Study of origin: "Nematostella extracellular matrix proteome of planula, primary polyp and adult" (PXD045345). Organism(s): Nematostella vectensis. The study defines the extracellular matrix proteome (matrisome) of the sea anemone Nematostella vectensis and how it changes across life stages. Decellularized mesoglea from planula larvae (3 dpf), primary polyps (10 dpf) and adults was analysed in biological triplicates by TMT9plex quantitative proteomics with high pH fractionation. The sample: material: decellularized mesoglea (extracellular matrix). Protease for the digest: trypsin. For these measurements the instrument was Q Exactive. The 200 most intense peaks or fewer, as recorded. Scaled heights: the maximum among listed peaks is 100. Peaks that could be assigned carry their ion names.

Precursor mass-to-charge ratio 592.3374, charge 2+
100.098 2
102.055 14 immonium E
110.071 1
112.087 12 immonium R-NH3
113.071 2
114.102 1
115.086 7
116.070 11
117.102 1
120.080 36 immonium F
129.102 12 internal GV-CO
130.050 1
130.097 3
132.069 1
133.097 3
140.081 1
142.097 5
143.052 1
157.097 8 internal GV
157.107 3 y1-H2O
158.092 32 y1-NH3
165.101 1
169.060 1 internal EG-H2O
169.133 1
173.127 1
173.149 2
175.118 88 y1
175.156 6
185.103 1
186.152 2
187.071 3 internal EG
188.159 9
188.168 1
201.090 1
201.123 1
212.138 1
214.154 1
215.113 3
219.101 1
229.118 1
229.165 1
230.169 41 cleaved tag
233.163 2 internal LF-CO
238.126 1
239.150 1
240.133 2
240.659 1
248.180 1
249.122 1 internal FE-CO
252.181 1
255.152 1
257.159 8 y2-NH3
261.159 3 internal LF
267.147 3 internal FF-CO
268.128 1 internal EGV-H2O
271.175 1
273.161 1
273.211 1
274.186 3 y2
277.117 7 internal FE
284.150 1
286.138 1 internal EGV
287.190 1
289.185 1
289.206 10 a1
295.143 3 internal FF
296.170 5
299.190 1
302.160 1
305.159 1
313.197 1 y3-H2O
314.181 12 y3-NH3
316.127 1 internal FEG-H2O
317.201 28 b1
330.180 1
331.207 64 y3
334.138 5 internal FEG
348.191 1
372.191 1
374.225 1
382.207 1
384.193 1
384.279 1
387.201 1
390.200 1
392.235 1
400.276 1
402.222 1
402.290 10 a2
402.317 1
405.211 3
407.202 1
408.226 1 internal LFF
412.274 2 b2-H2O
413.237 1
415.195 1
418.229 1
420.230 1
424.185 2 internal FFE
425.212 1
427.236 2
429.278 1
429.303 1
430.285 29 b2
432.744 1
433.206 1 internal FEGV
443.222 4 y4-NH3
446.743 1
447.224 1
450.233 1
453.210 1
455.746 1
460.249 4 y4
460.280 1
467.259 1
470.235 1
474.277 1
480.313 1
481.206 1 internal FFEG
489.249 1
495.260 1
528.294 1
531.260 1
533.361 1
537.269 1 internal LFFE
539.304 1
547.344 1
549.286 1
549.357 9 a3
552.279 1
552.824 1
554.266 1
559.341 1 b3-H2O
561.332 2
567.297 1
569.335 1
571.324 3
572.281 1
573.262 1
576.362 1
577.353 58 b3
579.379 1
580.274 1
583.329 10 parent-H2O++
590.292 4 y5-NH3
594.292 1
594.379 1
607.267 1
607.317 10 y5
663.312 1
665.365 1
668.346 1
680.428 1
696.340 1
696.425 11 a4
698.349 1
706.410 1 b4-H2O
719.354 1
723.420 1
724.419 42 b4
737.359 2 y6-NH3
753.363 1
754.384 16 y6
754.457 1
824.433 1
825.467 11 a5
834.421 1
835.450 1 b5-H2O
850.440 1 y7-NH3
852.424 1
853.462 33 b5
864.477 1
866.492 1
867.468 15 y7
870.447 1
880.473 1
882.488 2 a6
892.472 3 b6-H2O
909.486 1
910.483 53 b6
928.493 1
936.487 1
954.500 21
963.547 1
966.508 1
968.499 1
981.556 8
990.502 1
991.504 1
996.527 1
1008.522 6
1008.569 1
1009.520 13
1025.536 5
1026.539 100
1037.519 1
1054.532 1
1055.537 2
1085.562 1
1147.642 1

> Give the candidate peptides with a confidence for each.
1. (+229.16)-SLFFEGVR | 99%

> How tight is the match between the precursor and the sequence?
The theoretical m/z is 592.3373, which gives an error of +0.2 ppm.

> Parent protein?
Trypsin-containing gene product A (trypsin A, A0A1T4JH19), residues 122 to 129.

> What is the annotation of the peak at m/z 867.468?
You are looking at y7 at m/z 867.468, which corresponds to the last 7 residues (LFFEGVR), charge 1+.